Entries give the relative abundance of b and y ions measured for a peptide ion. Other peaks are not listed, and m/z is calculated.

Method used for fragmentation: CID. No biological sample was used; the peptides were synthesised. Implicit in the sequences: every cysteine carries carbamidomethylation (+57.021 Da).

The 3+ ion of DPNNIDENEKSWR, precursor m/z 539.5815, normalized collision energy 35
175.119 9 [y_1]
181.103 1 [y_2²⁺]
213.087 75 [b_2]
224.619 4 [y_3²⁺]
288.666 28 [y_4²⁺]
327.130 35 [b_3]
353.188 27 [y_5²⁺]
361.198 21 [y_2]
410.209 172 [y_6²⁺]
441.173 145 [b_4]
448.230 171 [y_3]
474.730 380 [y_7²⁺]
532.244 632 [y_8²⁺]
554.257 137 [b_5]
576.325 53 [y_4]
588.786 536 [y_9²⁺]
628.773 19 [b_11²⁺]
645.807 923 [y_10²⁺]
669.284 90 [b_6]
702.829 999 [y_11²⁺]
705.368 22 [y_5]
751.355 37 [y_12²⁺]
798.326 24 [b_7]
819.411 11 [y_6]
912.369 5 [b_8]
948.453 7 [y_7]
1041.412 9 [b_9]
1063.480 10 [y_8]
1176.564 1 [y_9]

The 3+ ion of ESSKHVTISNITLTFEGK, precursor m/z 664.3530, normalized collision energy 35
204.134 22 [y_2]
217.082 4 [b_2]
285.138 5 [b_5²⁺]
291.150 1 [y_5²⁺]
304.114 10 [b_3]
333.177 25 [y_3]
334.672 5 [b_6²⁺]
347.692 25 [y_6²⁺]
385.196 13 [b_7²⁺]
398.216 24 [y_7²⁺]
441.738 24 [b_8²⁺]
454.758 25 [y_8²⁺]
480.245 113 [y_4]
485.254 42 [b_9²⁺]
511.779 41 [y_9²⁺]
542.275 160 [b_10²⁺]
555.295 45 [y_10²⁺]
569.268 32 [b_5]
581.293 423 [y_5]
598.817 375 [b_11²⁺]
611.838 60 [y_11²⁺]
649.341 197 [b_12²⁺]
662.361 1 [y_12²⁺]
668.336 14 [b_6]
694.377 279 [y_6]
705.883 88 [b_13²⁺]
756.407 92 [b_14²⁺]
769.384 68 [b_7]
780.425 56 [y_14²⁺]
795.425 999 [y_7]
829.941 43 [b_15²⁺]
844.473 47 [y_15²⁺]
882.468 65 [b_8]
887.989 72 [y_16²⁺]
894.462 177 [b_16²⁺]
908.509 175 [y_8]
922.973 67 [b_17²⁺]
931.505 44 [y_17²⁺]
969.500 24 [b_9]
1022.552 104 [y_9]
1083.543 15 [b_10]
1109.584 147 [y_10]
1196.627 14 [b_11]
1222.668 16 [y_11]
1323.715 11 [y_12]
1422.784 1 [y_13]

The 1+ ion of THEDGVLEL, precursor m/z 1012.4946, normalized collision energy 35
368.156 34 [b_3]
374.229 8 [y_3]
473.297 1 [y_4]
483.183 84 [b_4]
530.318 2 [y_5]
540.205 33 [b_5]
639.273 509 [b_6]
645.345 16 [y_6]
752.357 543 [b_7]
774.388 69 [y_7]
881.400 999 [b_8]
911.447 22 [y_8]

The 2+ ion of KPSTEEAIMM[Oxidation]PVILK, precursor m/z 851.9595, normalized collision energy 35
260.197 265 [y_2]
313.187 65 [b_3]
372.182 46 [b_7²⁺]
373.281 301 [y_3]
414.235 116 [b_4]
424.243 40 [y_7²⁺]
428.724 62 [b_8²⁺]
472.349 93 [y_4]
480.785 45 [y_8²⁺]
494.244 71 [b_9²⁺]
516.303 100 [y_9²⁺]
543.277 285 [b_5]
567.762 152 [b_10²⁺]
569.402 900 [y_5]
616.289 149 [b_11²⁺]
645.346 126 [y_11²⁺]
665.823 262 [b_12²⁺]
672.320 424 [b_6]
716.438 492 [y_6]
722.365 234 [b_13²⁺]
739.386 166 [y_13²⁺]
743.357 487 [b_7]
778.907 307 [b_14²⁺]
787.912 688 [y_14²⁺]
847.478 7 [y_7]
856.441 136 [b_8]
960.562 430 [y_8]
987.482 564 [b_9]
1031.599 537 [y_9]
1134.517 999 [b_10]
1160.642 542 [y_10]
1231.570 34 [b_11]
1289.684 199 [y_11]
1330.638 378 [b_12]
1390.732 250 [y_12]
1443.722 600 [b_13]
1477.764 509 [y_13]
1556.806 250 [b_14]
1574.817 200 [y_14]

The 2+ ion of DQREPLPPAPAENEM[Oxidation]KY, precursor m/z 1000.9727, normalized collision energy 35
310.176 13 [y_2]
400.194 31 [b_3]
457.212 35 [y_3]
467.243 1 [b_8²⁺]
499.218 1 [y_8²⁺]
502.762 4 [b_9²⁺]
529.237 67 [b_4]
551.288 1 [b_10²⁺]
583.263 1 [y_10²⁺]
586.254 3 [y_4]
626.289 23 [b_5]
631.790 7 [y_11²⁺]
651.328 5 [b_12²⁺]
688.332 24 [y_12²⁺]
700.297 77 [y_5]
708.349 3 [b_13²⁺]
739.373 999 [b_6]
772.871 14 [b_14²⁺]
801.379 28 [y_14²⁺]
829.340 41 [y_6]
836.426 69 [b_7]
846.388 25 [b_15²⁺]
879.430 123 [y_15²⁺]
900.377 22 [y_7]
910.436 91 [b_16²⁺]
933.479 253 [b_8]
943.459 859 [y_16²⁺]
1004.516 86 [b_9]
1068.467 42 [y_9]
1101.569 32 [b_10]
1165.519 48 [y_10]
1172.606 46 [b_11]
1262.572 992 [y_11]
1301.648 96 [b_12]
1375.656 6 [y_12]
1415.691 24 [b_13]
1472.709 72 [y_13]
1544.734 109 [b_14]
1601.752 22 [y_14]
1691.769 29 [b_15]
1757.853 1 [y_15]

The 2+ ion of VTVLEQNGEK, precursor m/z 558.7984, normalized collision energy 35
201.123 162 [b_2]
276.155 16 [y_2]
288.143 1 [y_5²⁺]
300.192 94 [b_3]
333.177 70 [y_3]
352.664 3 [y_6²⁺]
409.206 20 [y_7²⁺]
413.276 196 [b_4]
447.220 131 [y_4]
458.740 623 [y_8²⁺]
509.264 153 [y_9²⁺]
542.318 128 [b_5]
575.278 342 [y_5]
670.377 60 [b_6]
704.321 974 [y_6]
784.420 42 [b_7]
817.405 999 [y_7]
841.441 21 [b_8]
916.473 877 [y_8]
970.484 80 [b_9]
1017.521 77 [y_9]

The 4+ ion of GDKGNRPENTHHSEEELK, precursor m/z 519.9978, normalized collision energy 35
147.113 3 [y_1]
173.056 3 [b_2]
195.123 1 [y_3²⁺]
210.110 1 [b_6³⁺]
242.461 31 [b_7³⁺]
260.197 223 [y_2]
291.143 2 [y_7³⁺]
301.151 7 [b_3]
314.662 20 [b_6²⁺]
324.166 2 [y_5²⁺]
357.172 2 [b_10³⁺]
358.172 5 [b_4]
363.188 1 [b_7²⁺]
367.682 2 [y_6²⁺]
389.239 8 [y_3]
402.859 8 [b_11³⁺]
408.527 2 [y_10³⁺]
427.709 48 [b_8²⁺]
436.211 226 [y_7²⁺]
448.545 86 [b_12³⁺]
451.541 7 [y_11³⁺]
477.556 240 [b_13³⁺]
484.731 16 [b_9²⁺]
504.741 42 [y_8²⁺]
535.255 13 [b_10²⁺]
535.925 13 [y_13³⁺]
555.265 10 [y_9²⁺]
563.584 113 [b_15³⁺]
573.940 34 [y_14³⁺]
592.947 360 [y_15³⁺]
603.784 253 [b_11²⁺]
606.598 999 [b_16³⁺]
612.286 35 [y_10²⁺]
628.316 5 [b_6]
635.645 115 [y_16³⁺]
644.293 100 [b_17³⁺]
647.325 38 [y_5]
672.314 41 [b_12²⁺]
676.807 7 [y_11²⁺]
715.830 10 [b_13²⁺]
725.334 39 [y_12²⁺]
725.369 39 [b_7]
734.357 134 [y_6]
780.351 9 [b_14²⁺]
844.872 18 [b_15²⁺]
854.411 5 [b_8]
871.416 13 [y_7]
909.393 61 [b_16²⁺]
952.964 1 [y_16²⁺]
965.936 1 [b_17²⁺]
968.454 1 [b_9]
1008.474 1 [y_8]
1069.502 4 [b_10]
1206.561 1 [b_11]